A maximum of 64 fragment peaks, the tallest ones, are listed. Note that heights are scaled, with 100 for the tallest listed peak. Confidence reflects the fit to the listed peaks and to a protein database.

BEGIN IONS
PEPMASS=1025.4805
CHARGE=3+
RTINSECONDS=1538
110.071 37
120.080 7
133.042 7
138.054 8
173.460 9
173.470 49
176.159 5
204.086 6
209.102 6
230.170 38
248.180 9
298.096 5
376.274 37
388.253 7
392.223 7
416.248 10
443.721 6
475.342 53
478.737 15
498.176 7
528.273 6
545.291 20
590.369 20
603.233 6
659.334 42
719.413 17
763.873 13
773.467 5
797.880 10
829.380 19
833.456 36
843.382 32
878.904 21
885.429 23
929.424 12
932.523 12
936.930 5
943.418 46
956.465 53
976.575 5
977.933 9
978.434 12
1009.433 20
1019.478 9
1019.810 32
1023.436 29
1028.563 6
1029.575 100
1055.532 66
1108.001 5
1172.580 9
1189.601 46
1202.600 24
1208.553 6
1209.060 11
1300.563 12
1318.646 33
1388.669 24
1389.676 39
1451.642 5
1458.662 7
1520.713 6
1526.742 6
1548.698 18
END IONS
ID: (tmt)-WENPEAVFGEC(cam)HAEC(cam)PVNEDVK(tmt)
ID confidence: 0.99
Modifications: a TMT 6/10/11-plex tag on the N-terminus, carbamidomethylation on C11, carbamidomethylation on C15 and a TMT 6/10/11-plex tag on K22 | Formula: C128[13C]8H202N32[15N]2O43S2 | Calculated mass: 3073.4316 Da | Explained intensity: 80% | Bonds covered: 19 of 21 | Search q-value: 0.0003 | Organism: Chaetomium thermophilum | Order not fixed by the main ion series: P4-E5, G9-E10
Annotated peaks:
mz,ion
110.071,imm. H
120.080,imm. F
133.042,imm. C(cam)
209.102,int HA
230.170,cleaved tag
298.096,int C(cam)H
376.274,y1
388.253,a1
416.248,b1
475.342,y2
498.176,int EC(cam)HA
545.291,b2
590.369,y3
659.334,b3
719.413,y4
763.873,y11^2
833.456,y5
843.382,b12^2
878.904,b13^2
885.429,b5
932.523,y6
936.930,y14^2
943.418,b14^2
956.465,b6
1019.478,parent-H2O^3
1019.810,parent-NH3^3
1023.436,b15^2
1029.575,y7
1055.532,b7
1172.580,y8-NH3
1189.601,y8
1202.600,b8
1208.553,y19^2
1209.060,y19^2 M+1
1300.563,b20^2
1318.646,y9
1388.669,b10
1389.676,y10
1526.742,y11
1548.698,b11

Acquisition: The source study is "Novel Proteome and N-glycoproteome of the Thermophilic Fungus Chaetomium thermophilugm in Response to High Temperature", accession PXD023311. Origin (species): Thermochaetoides thermophila. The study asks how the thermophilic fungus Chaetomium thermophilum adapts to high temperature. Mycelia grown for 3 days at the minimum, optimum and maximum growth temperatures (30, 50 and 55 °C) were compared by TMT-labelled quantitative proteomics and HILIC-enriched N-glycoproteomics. Sample conditions: strain: CGMCC 3.17990; material: mycelium; medium: CCM medium; time: 3 days growth; temperature: 30, 50 and 55 °C mixed in one TMT set; fraction: 4. The proteins were cleaved with trypsin. Acquired on Q Exactive Plus with HCD.